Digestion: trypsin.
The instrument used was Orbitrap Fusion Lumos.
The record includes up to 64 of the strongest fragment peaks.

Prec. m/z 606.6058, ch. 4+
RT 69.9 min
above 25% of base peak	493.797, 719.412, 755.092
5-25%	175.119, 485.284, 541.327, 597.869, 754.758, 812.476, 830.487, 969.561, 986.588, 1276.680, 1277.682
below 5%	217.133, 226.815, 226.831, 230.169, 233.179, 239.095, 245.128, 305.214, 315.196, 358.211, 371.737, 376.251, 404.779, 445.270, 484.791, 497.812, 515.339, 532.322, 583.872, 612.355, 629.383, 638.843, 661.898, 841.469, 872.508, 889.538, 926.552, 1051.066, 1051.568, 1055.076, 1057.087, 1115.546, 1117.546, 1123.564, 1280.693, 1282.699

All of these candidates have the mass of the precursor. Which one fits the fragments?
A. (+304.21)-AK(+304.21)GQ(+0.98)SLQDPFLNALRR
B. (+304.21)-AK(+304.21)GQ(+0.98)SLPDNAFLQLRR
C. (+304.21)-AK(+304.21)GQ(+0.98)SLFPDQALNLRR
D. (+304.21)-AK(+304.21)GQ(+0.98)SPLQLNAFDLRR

A, sequence (+304.21)-AK(+304.21)GQ(+0.98)SLQDPFLNALRR. Matched b and y ions per candidate: 17 for A, 6 for B, 8 for C and 5 for D.

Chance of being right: 95%
Assignments:
493.797,y8++
719.412,b8++
986.588,y8
541.327,b5++
175.119,y1
485.284,y8-NH3++
969.561,y8-NH3
597.869,b6++
497.812,b4++
612.355,y5-NH3
629.383,y5
217.133,int(PF-CO)
661.898,b7++
872.508,y7-NH3
245.128,int(PF)
532.322,b5-H2O++
376.251,b1
404.779,b2++
371.737,y6++
445.270,y7++
889.538,y7
841.469,b10++
305.214,tag ion
315.196,y5++
515.339,y4
358.211,int(PFL)